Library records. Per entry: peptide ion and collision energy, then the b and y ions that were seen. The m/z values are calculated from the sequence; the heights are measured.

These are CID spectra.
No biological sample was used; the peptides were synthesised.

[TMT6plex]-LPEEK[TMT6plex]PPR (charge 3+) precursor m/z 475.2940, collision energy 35
175.119;0.060 <y1>
272.172;0.010 <y2>
343.254;0.390 <b1>
363.745;0.630 <y4^2>
369.224;0.170 <y3>
428.266;0.540 <y5^2>
492.787;0.020 <y6^2>
528.329;1.000 <b5^2>
541.314;0.780 <y7^2>
569.350;0.270 <b3>
576.855;0.060 <b6^2>
625.381;0.100 <b7^2>
698.392;0.290 <b4>
726.482;0.020 <y4>

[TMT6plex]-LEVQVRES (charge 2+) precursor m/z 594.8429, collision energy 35
343.254;0.180 <b1>
359.198;0.020 <y6^2>
391.194;0.060 <y3>
423.719;0.020 <y7^2>
472.297;0.540 <b2>
477.800;1.000 <b6^2>
490.262;0.080 <y4>
542.322;0.490 <b7^2>
571.365;0.360 <b3>
618.321;0.080 <y5>
699.424;0.650 <b4>
717.389;0.450 <y6>
798.492;0.330 <b5>
846.432;0.390 <y7>

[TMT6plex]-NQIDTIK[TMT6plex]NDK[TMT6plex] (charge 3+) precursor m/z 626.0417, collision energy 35
344.213;0.050 <b1>
376.276;0.320 <y1>
472.272;0.080 <b2>
481.805;0.100 <y4^2>
491.303;0.030 <y2>
538.347;0.050 <y5^2>
585.356;0.090 <b3>
588.871;1.000 <y6^2>
605.346;0.100 <y3>
636.390;0.070 <b7^2>
646.385;0.090 <y7^2>
693.411;0.070 <b8^2>
700.383;0.470 <b4>
702.927;0.110 <y8^2>
750.925;0.640 <b9^2>
766.956;0.070 <y9^2>
801.430;0.080 <b5>
914.514;0.030 <b6>
962.604;0.030 <y4>

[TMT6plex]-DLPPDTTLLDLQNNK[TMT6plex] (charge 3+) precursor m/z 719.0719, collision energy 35
302.684;0.013 <y3^2>
345.197;0.066 <b1>
366.714;0.026 <y4^2>
376.276;1.000 <y1>
423.256;0.053 <y5^2>
458.281;0.237 <b2>
480.769;0.039 <y6^2>
490.319;0.382 <y2>
537.311;0.053 <y7^2>
555.334;0.066 <b3>
593.853;0.026 <y8^2>
604.362;0.750 <y3>
644.377;0.079 <y9^2>
652.387;0.105 <b4>
694.901;0.066 <y10^2>
732.420;0.408 <y4>
752.414;0.026 <y11^2>
767.414;0.197 <b5>
800.941;0.026 <y12^2>
845.504;0.132 <y5>
849.467;0.039 <y13^2>
868.461;0.145 <b6>
906.009;0.079 <y14^2>
960.531;0.224 <y6>
969.509;0.184 <b7>
1073.615;0.105 <y7>
1082.593;0.158 <b8>
1195.677;0.118 <b9>
1310.704;0.118 <b10>
1423.788;0.053 <b11>

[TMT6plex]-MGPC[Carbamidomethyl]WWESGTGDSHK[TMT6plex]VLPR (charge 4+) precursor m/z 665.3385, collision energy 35
272.172;0.040 <y2>
326.885;0.020 <y6^3>
355.896;0.040 <y7^3>
361.211;0.020 <b1>
385.256;0.080 <y3>
413.245;0.020 <y9^3>
418.232;0.050 <b2>
421.295;0.030 <y5^2>
446.928;0.030 <y10^3>
465.935;0.050 <y11^3>
484.324;0.030 <y4>
489.824;0.040 <y6^2>
494.946;0.090 <y12^3>
515.285;0.030 <b3>
533.340;0.150 <y7^2>
537.960;0.090 <y13^3>
590.854;0.080 <y8^2>
599.986;0.090 <y14^3>
619.364;0.250 <y9^2>
669.888;0.030 <y10^2>
675.316;0.270 <b4>
698.399;0.440 <y11^2>
715.356;0.030 <y16^3>
725.677;0.090 <b15^3>
741.915;1.000 <y12^2>
747.707;0.030 <y17^3>
758.699;0.110 <b16^3>
766.714;0.040 <y18^3>
796.394;0.260 <b17^3>
806.436;0.800 <y13^2>
828.745;0.040 <b18^3>
841.582;0.020 <y5>
861.395;0.430 <b5>
899.476;0.250 <y14^2>
909.382;0.030 <b14^2>
992.516;0.050 <y15^2>
1047.474;0.090 <b6>
1176.517;0.030 <b7>

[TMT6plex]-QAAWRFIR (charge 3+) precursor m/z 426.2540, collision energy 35
175.119;0.270 <y1>
218.139;0.020 <y3^2>
288.203;0.200 <y2>
296.190;0.030 <y4^2>
358.229;0.320 <b1>
389.230;0.090 <y5^2>
421.745;0.080 <b5^2>
429.266;0.230 <b2>
435.271;0.370 <y3>
460.267;0.170 <y7^2>
495.280;0.520 <b6^2>
500.303;0.670 <b3>
551.822;1.000 <b7^2>
591.373;0.030 <y4>
686.382;0.100 <b4>
989.552;0.010 <b6>

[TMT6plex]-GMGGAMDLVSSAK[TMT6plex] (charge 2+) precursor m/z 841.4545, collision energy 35
287.192;0.080 <b1>
376.276;0.270 <y1>
418.232;0.140 <b2>
447.313;0.170 <y2>
475.254;0.090 <b3>
532.275;0.130 <b4>
534.345;0.210 <y3>
575.821;0.140 <y9^2>
603.312;0.290 <b5>
604.331;0.050 <y10^2>
621.377;0.640 <y4>
720.445;0.280 <y5>
734.353;0.240 <b6>
833.529;0.740 <y6>
849.380;1.000 <b7>
948.556;0.220 <y7>
962.464;0.340 <b8>
1061.532;0.470 <b9>
1079.597;0.180 <y8>
1148.564;0.130 <b10>
1150.634;0.070 <y9>
1207.655;0.100 <y10>
1235.596;0.080 <b11>
1264.677;0.220 <y11>
1306.633;0.110 <b12>
1395.717;0.060 <y12>